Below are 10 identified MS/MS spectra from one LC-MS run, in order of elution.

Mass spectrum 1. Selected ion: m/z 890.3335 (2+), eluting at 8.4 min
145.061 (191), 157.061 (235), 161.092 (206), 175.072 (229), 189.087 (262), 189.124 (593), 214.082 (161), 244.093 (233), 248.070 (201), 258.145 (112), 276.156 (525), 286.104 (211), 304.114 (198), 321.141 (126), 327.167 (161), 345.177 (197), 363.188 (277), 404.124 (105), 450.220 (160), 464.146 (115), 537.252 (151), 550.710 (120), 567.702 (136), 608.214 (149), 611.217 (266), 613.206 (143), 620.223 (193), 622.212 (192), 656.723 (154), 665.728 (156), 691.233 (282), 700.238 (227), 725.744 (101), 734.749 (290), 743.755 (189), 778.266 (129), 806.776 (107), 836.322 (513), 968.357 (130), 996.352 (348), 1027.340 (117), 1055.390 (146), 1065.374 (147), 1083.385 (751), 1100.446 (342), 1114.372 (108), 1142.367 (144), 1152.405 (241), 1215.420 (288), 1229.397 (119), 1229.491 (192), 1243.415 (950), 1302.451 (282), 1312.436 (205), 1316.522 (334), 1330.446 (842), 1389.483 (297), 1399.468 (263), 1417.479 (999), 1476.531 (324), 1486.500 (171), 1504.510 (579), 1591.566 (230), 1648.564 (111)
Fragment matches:
b(12) 1417.479
b(10) 1243.415
b(11) 1330.446
b(9) 1083.385
y(2) 189.124
b(13) 1504.510
y(3) 276.156
b(7) 836.322
b(8) 996.352
y(10) 1100.446
y(12) 1316.522
a(12) 1389.483
a(10) 1215.420
a(11) 1302.451
y(4) 363.188
b(12)-H2O 1399.468
b(2) 189.087
internal SS-H2O 157.061
internal SS 175.072
b(12)-H2O^2 700.238
b(3)-H2O 286.104
a(2) 161.092
b(11)-H2O 1312.436
internal C(cam)S 248.070
b(3) 304.114
y(4)-H2O 345.177
b(10)^2 622.212
y(11) 1229.491
internal SG 145.061
b(13)-H2O^2 743.755
b(13)-H2O 1486.500
y(5) 450.220
b(11)^2 665.728
b(11)-H2O^2 656.723
y(6) 537.252
b(9)-H2O 1065.374
a(9) 1055.390
b(10)-H2O^2 613.206
a(8) 968.357
b(4) 464.146
y(3)-H2O 258.145
b(15) 1648.564
Rank 1: TSDC(cam)SERC(cam)SC(cam)SSSSGL
Est. probability: 99%
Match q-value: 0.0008; Source protein: IgGFc-binding protein (FCGBP, Q9Y6R7)

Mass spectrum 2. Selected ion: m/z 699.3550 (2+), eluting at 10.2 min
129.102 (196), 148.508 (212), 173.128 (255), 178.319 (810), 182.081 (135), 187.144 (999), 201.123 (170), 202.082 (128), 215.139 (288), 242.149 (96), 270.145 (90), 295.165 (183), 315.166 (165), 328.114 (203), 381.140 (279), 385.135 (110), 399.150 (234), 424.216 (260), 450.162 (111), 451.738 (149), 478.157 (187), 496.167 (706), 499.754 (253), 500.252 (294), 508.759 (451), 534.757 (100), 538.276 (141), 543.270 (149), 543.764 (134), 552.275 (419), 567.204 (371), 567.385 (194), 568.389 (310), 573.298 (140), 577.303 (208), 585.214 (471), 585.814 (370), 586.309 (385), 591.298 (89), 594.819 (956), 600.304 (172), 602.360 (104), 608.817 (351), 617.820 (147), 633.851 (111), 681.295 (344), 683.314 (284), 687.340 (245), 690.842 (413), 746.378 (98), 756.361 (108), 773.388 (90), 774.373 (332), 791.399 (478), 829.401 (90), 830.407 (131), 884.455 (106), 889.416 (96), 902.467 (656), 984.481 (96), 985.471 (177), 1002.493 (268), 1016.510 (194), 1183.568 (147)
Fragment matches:
a(2) 187.144
b(8) 902.467
b(9)^2 508.759
b(10)^2 552.275
parent-NH3^2 690.842
b(11)^2 608.817
b(7) 774.373
b(9)-H2O^2 M+1 500.252
b(2) 215.139
b(9)-H2O^2 499.754
b(6) 687.340
b(9) 1016.510
y(2) 295.165
b(11)-NH3^2 600.304
internal NSL 315.166
b(8)^2 451.738
b(10)-H2O^2 543.270
y(10) 1183.568
b(5) 573.298
y(1) 182.081
b(10)-NH3^2 543.764
b(7)-H2O 756.361
b(8)-H2O 884.455
a(7) 746.378
Rank 1: TISRDNSKNSLY
Est. probability: 99%
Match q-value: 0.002

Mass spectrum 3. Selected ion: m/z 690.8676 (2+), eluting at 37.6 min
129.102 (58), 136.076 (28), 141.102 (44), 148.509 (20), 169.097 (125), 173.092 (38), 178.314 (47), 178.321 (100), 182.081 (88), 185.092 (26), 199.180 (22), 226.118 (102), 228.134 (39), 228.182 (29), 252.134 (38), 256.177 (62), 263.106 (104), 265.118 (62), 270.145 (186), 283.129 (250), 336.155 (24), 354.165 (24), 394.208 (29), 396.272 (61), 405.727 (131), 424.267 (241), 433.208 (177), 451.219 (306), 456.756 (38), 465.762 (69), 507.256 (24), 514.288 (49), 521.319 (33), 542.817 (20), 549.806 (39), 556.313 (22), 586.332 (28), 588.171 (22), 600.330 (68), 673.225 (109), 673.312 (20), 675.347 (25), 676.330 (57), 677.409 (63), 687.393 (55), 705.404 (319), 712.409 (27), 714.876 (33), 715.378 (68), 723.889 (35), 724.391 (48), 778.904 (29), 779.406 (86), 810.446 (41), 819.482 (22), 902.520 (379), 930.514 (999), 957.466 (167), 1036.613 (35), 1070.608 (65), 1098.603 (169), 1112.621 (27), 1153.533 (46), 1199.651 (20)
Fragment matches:
b(9) 930.514
a(9) 902.520
b(7) 705.404
y(4) 451.219
y(2) 283.129
b(4) 424.267
internal PAT 270.145
y(4)-H2O 433.208
b(11) 1098.603
y(9) 957.466
internal PA 169.097
internal PQ 226.118
y(1) 182.081
b(9)^2 465.762
b(12)^2 600.330
a(11) 1070.608
a(7) 677.409
b(2) 256.177
y(2)-H2O 265.118
a(4) 396.272
y(6) 676.330
b(7)-H2O 687.393
b(10)^2 514.288
internal PA-CO 141.102
b(11)^2 549.806
internal PAT-H2O 252.134
internal AT 173.092
b(9)-H2O^2 456.756
b(5) 521.319
a(2) 228.182
internal PQPA 394.208
imm Y 136.076
internal PS 185.092
internal PPSPQ 507.256
y(3)-H2O 336.155
y(3) 354.165
b(12) 1199.651
Rank 1: RVPAPPSPQPATY
Est. probability: 99%
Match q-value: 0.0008

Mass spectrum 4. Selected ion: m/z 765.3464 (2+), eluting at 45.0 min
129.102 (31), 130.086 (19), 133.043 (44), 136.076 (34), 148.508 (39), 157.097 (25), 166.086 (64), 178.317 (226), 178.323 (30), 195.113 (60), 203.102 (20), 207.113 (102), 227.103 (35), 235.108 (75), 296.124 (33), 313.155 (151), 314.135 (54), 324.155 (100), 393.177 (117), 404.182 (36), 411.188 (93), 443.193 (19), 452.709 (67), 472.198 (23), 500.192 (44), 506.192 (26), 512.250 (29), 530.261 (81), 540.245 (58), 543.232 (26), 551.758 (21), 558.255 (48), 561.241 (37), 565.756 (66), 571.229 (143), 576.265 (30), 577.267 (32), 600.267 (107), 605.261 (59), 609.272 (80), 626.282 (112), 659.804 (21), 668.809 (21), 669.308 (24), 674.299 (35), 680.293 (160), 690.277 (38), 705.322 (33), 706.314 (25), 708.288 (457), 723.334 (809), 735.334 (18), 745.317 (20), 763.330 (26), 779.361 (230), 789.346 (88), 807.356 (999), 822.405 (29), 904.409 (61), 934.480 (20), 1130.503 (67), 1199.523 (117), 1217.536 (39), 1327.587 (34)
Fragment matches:
b(7) 807.356
y(6) 723.334
b(6) 708.288
a(7) 779.361
a(6) 680.293
y(2) 313.155
b(5) 571.229
b(11)-H2O 1199.523
y(5) 626.282
b(11)-H2O^2 600.267
internal SF-CO 207.113
internal PPE 324.155
internal PPES 411.188
b(7)-H2O 789.346
b(11)^2 609.272
internal SF 235.108
b(8)^2 452.709
b(10) 1130.503
b(10)^2 565.756
y(1) 166.086
b(8) 904.409
internal PP 195.113
internal PES 314.135
internal PPESF 558.255
imm C(cam) 133.043
b(4) 500.192
b(11) 1217.536
b(6)-H2O 690.277
b(7)^2 404.182
internal PE 227.103
y(11) 1327.587
internal PES-H2O 296.124
y(6)-H2O 705.322
y(7) 822.405
internal C(cam)HAH 506.192
a(5) 543.232
a(4) 472.198
b(2) 203.102
Rank 1: TTC(cam)HAHVPPESFF
Est. probability: 99%
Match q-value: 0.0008; Source protein: IgGFc-binding protein (FCGBP, Q9Y6R7)

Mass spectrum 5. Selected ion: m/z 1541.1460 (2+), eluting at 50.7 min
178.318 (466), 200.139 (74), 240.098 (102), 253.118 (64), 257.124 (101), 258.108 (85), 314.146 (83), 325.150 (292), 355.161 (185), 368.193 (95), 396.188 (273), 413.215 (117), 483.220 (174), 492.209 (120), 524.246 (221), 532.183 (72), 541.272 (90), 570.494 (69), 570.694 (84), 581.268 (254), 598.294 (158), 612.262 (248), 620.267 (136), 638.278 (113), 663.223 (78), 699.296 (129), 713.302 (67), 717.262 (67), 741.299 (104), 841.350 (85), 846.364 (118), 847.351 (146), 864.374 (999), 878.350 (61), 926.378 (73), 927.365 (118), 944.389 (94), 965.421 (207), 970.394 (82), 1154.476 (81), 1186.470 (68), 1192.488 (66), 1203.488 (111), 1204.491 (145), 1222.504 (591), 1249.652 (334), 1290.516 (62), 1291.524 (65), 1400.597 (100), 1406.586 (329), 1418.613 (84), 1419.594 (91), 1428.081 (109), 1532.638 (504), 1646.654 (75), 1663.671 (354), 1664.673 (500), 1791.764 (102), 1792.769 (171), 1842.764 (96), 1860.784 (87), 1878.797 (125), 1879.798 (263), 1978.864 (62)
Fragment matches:
y(7) 864.374
y(10) 1222.504
parent-NH3^2 1532.638
y(14) M+1 1664.673
y(14) 1663.671
y(12) 1406.586
b(4)-NH3 325.150
b(5)-NH3 396.188
y(16) M+1 1879.798
b(7)-NH3 581.268
internal PEQQE 612.262
b(6)-NH3 524.246
y(8) 965.421
internal PEQ 355.161
internal PEQQ 483.220
y(15) M+1 1792.769
b(7) 598.294
y(7)-NH3 847.351
y(10)-H2O 1204.491
y(5)-H2O 620.267
internal PEQQES 699.296
y(16) 1878.797
y(4)-H2O 492.209
y(7)-H2O 846.364
b(10)-NH3 927.365
b(5) 413.215
y(5) 638.278
b(12) 1203.488
b(8)-NH3 741.299
internal EQ-H2O 240.098
y(15) 1791.764
internal QQ 257.124
b(14)-H2O 1400.597
b(18)-NH3 1842.764
b(10) 944.389
b(6) 541.272
y(16)-H2O 1860.784
internal EQ 258.108
b(14) 1418.613
internal GGAQ 314.146
y(14)-NH3 1646.654
a(2) 200.139
b(10)-H2O 926.378
b(12)-NH3 1186.470
y(11)-H2O 1291.524
y(2) 253.118
b(13) 1290.516
Rank 1: QVGGAQGC(cam)GEC(cam)VSKPC(cam)PSPC(cam)TPEQQESF
Est. probability: 90%
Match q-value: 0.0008; Source protein: IgGFc-binding protein (FCGBP, Q9Y6R7)

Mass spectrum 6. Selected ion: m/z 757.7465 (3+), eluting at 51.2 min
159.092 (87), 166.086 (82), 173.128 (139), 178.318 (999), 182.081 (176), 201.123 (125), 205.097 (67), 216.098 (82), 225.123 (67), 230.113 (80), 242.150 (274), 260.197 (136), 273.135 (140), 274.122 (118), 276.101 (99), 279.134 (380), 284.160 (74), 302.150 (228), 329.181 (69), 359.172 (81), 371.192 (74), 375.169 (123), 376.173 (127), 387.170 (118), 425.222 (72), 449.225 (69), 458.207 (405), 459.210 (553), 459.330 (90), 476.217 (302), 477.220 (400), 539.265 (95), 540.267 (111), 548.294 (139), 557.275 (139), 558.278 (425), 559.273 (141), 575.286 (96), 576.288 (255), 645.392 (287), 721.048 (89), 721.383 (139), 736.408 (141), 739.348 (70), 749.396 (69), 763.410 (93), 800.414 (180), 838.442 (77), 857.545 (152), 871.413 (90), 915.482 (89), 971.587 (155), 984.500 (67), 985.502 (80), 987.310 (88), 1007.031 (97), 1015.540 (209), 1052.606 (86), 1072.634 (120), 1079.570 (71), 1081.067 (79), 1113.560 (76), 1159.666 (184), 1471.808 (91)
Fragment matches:
y(6) 645.392
b(2) 242.150
y(19)^2 1015.540
y(11) 1159.666
b(7) 800.414
y(9) 971.587
y(8) 857.545
y(14)^2 736.408
y(2) 260.197
y(10) 1072.634
y(19)-NH3^2 1007.031
y(14) 1471.808
y(4) 459.330
y(17)^2 915.482
b(9) M+1 985.502
internal LGEA 371.192
y(20)^2 1079.570
b(3) 329.181
b(9) 984.500
b(2)-NH3 225.123
Rank 1: IQSLKDDPSQSTNVLGEAKKL
Est. probability: 99%
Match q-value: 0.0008; Source protein: Immunoglobulin G-binding protein A (spa, P38507)

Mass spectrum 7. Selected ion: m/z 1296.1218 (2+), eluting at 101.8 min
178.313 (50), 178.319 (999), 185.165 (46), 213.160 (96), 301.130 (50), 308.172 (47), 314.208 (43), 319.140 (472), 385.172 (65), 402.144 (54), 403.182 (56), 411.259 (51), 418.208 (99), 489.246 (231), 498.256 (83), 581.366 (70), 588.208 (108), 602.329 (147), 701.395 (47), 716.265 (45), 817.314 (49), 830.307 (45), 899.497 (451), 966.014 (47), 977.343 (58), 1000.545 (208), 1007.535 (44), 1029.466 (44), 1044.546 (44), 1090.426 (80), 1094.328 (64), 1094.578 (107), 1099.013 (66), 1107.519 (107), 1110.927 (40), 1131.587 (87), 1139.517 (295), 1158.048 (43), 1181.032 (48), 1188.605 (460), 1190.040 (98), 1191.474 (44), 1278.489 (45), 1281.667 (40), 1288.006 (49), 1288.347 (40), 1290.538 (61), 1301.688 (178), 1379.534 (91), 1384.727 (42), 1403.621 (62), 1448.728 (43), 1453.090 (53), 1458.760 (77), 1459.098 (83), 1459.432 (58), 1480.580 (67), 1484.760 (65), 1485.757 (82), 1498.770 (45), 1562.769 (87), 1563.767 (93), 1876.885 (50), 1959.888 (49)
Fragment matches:
y(2) 319.140
y(11) 1188.605
y(8) 899.497
y(21)^2 1139.517
y(4) 489.246
y(9) 1000.545
y(12) 1301.688
y(5) 602.329
internal PSGC(cam)GE 588.208
y(21)-CH4SO^2 1107.519
y(3) 418.208
y(22)^2 1190.040
b(2) 213.160
y(14) M+1 1563.767
y(14) 1562.769
y(10) 1131.587
internal PTVIAV 581.366
b(13) 1403.621
b(12) 1290.538
internal PSGC(cam) 402.144
b(4) 411.259
y(2)-H2O 301.130
y(17) 1876.885
y(22)-H2O^2 1181.032
internal AVH 308.172
y(6) 701.395
a(2) 185.165
y(14)-CH4SO 1498.770
b(10) 1029.466
b(3) 314.208
y(13) 1448.728
y(22)-CH4SO^2 1158.048
y(13)-CH4SO 1384.727
Rank 1: IVTPSGC(cam)GEQNM(ox)IGMTPTVIAVHY
Est. probability: 99%
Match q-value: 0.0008; Source protein: Complement C3 (C3, P01024)

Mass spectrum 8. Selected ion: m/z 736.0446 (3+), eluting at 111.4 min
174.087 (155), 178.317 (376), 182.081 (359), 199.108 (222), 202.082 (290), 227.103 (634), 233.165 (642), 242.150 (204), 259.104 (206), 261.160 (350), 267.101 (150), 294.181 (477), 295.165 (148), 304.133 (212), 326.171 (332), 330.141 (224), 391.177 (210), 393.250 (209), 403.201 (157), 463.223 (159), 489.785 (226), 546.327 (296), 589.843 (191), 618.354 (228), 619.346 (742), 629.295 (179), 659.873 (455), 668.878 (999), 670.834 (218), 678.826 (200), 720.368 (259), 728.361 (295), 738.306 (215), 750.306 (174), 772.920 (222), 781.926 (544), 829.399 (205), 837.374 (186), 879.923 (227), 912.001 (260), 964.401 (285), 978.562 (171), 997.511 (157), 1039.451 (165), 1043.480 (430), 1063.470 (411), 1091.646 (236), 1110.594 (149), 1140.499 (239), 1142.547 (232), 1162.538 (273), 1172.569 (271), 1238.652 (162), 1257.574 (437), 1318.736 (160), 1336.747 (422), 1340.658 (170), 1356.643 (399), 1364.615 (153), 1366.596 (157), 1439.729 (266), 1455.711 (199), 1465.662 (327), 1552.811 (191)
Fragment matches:
y(1) 182.081
b(2) 202.082
b(12) 1172.569
b(15) 1439.729
b(15)^2 720.368
b(4) 330.141
b(14)^2 670.834
b(3) 259.104
b(16) 1552.811
b(14) 1340.658
a(2) 174.087
y(2) 295.165
Rank 1: NSGALTSGVHTFPAVLQSSGLY
Est. probability: 90%
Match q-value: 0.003

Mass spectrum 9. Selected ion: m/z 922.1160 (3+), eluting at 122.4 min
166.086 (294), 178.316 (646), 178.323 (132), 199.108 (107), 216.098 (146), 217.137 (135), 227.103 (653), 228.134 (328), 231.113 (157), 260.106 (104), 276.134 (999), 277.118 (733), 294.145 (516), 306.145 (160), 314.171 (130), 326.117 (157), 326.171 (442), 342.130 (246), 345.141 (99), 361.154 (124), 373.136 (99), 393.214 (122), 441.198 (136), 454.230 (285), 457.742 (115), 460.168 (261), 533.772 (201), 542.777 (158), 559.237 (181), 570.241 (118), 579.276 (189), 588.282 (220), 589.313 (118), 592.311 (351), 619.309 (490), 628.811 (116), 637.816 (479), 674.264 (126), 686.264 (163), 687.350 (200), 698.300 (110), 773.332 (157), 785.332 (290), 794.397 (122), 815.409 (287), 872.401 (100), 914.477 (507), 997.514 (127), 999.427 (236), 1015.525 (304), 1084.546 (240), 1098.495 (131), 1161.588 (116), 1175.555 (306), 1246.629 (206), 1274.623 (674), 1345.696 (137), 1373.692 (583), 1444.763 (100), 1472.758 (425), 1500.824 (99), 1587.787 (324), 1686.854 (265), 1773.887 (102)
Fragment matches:
y(2)-H2O 276.134
y(2)-NH3 277.118
b(11) 1274.623
internal PE 227.103
b(12) 1373.692
y(2) 294.145
b(8) 914.477
y(5) 619.309
b(11)^2 637.816
internal PEV 326.171
b(13) 1472.758
internal VQ 228.134
b(14) 1587.787
b(10) 1175.555
b(9) 1015.525
y(1) 166.086
b(7) 815.409
internal PEVQ 454.230
b(15) 1686.854
internal SQED 460.168
internal EDP 342.130
b(10)^2 588.282
a(11) 1246.629
b(12)^2 687.350
b(10)-H2O^2 579.276
internal SQ 216.098
a(12) 1345.696
internal DPEV 441.198
a(2) 217.137
internal VVD 314.171
b(9)-H2O 997.514
internal VTC(cam) 361.154
y(3) 393.214
b(14)^2 794.397
b(5) 589.313
b(11)-H2O^2 628.811
b(8)^2 457.742
internal TP 199.108
internal C(cam)V 260.106
b(16) 1773.887
a(13) 1444.763
internal SQE 345.141
internal QED 373.136
Rank 1: MISRTPEVTC(cam)VVVDVSQEDPEVQF
Est. probability: 99%
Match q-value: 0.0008; Source protein: Immunoglobulin heavy constant gamma 4 (IGHG4, P01861)

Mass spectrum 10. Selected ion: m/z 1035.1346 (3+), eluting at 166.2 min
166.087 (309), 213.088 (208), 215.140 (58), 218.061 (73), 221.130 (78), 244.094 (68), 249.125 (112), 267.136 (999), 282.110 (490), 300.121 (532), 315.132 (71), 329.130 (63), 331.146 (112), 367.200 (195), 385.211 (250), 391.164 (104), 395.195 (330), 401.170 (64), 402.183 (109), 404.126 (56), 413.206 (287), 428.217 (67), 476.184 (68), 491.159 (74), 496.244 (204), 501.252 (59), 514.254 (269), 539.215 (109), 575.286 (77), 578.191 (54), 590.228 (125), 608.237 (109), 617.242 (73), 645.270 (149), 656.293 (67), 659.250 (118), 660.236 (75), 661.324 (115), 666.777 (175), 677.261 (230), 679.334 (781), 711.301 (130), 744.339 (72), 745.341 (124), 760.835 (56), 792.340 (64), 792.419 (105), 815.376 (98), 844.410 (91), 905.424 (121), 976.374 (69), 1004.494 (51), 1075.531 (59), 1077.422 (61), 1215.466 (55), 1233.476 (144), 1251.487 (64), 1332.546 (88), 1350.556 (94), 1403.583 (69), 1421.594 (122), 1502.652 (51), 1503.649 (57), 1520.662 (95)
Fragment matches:
y(2) 267.136
y(6) 679.334
internal PSD 300.121
internal PSD-H2O 282.110
y(1) 166.087
internal LPDS 413.206
internal PDSIT 514.254
b(6) 677.261
internal PD 213.088
b(12)-H2O 1233.476
b(5) 590.228
b(14) 1421.594
b(6)-H2O 659.250
y(6)-H2O 661.324
internal GC(cam)L 331.146
y(2)-H2O 249.125
internal GC(cam)LA 402.183
y(7) 792.419
internal QDF 391.164
b(15) 1520.662
b(13) 1350.556
b(13)-H2O 1332.546
b(6)-NH3 660.236
internal SC(cam)EN 491.159
internal GC(cam) 218.061
internal AQD 315.132
b(9) 976.374
b(14)-H2O 1403.583
internal EN 244.094
b(4) 476.184
internal LAQD 428.217
internal PSDT 401.170
b(12) 1251.487
b(3)-H2O 329.130
b(10) 1077.422
internal IT 215.140
b(15)-NH3 1503.649
internal C(cam)EN 404.126
b(15)-H2O 1502.652
Rank 1: VSC(cam)ENSPSDTSSVAVGC(cam)LAQDFLPDSITF
Est. probability: 90%
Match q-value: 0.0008; Source protein: Immunoglobulin heavy constant mu (IGHM, P01871)

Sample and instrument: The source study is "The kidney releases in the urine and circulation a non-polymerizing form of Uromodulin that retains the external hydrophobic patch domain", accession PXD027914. Source organism: Homo sapiens. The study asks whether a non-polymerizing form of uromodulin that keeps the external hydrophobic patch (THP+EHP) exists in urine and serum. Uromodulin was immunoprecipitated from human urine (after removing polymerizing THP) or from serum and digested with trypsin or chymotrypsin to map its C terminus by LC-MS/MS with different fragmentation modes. Immunoprecipitation with anti-THP+EHP antibody; urea denaturation, TCEP reduction, chloroacetamide alkylation, PNGase F deglycosylation, trypsin/LysC or chymotrypsin digestion, C18 cleanup; Orbitrap Fusion Lumos (CID or EThcD) or Exploris 480 with FAIMS. Sample conditions: method: Orbitrap Fusion Lumos, chymotrypsin digest, EThcD. enzyme=chymotrypsin. These are HCD spectra.